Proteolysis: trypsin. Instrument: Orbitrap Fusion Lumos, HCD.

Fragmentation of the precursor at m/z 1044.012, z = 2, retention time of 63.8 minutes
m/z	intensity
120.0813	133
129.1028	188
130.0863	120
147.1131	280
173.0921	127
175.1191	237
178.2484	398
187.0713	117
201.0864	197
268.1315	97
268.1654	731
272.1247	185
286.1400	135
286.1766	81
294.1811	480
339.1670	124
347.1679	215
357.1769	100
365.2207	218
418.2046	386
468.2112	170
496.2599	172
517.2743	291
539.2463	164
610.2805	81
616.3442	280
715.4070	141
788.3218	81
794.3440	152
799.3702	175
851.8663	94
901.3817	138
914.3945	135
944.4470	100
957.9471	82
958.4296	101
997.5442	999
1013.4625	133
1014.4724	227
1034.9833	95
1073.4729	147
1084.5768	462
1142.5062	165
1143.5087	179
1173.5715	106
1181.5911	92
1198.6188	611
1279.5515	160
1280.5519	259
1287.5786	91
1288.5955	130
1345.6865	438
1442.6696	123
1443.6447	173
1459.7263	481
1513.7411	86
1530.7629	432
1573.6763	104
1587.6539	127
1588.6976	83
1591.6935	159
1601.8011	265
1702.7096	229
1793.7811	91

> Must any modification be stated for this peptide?
Modifications to report: none.

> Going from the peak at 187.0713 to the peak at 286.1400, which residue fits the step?
The difference is 99.0687, which corresponds to valine (V), residue mass 99.0684.

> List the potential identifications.
* EGVAEAANFNSPGQVVVAGDR | very strong

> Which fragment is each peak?
120.0813 [immonium F], 173.0921 [int. AE-CO], 175.1191 [y1], 187.0713 [b2], 201.0864 [int. AE], 268.1315 [b3-H2O], 272.1247 [int. AEA], 286.1400 [b3], 339.1670 [b4-H2O], 347.1679 [y3], 357.1769 [b4], 418.2046 [y4], 468.2112 [b5-H2O], 517.2743 [y5], 539.2463 [b6-H2O], 610.2805 [b7-H2O], 616.3442 [y6], 715.4070 [y7], 997.5442 [y10], 1084.5768 [y11], 1181.5911 [y12-NH3], 1198.6188 [y12], 1345.6865 [y13], 1459.7263 [y14], 1513.7411 [y15-NH3], 1530.7629 [y15], 1601.8011 [y16]

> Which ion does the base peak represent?
It is y10 at m/z 997.5442: the last 10 residues (PGQVVVAGDR), charge 1+.

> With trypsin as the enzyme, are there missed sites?
Missed sites: 0.

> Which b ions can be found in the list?
b2, b3 and b4.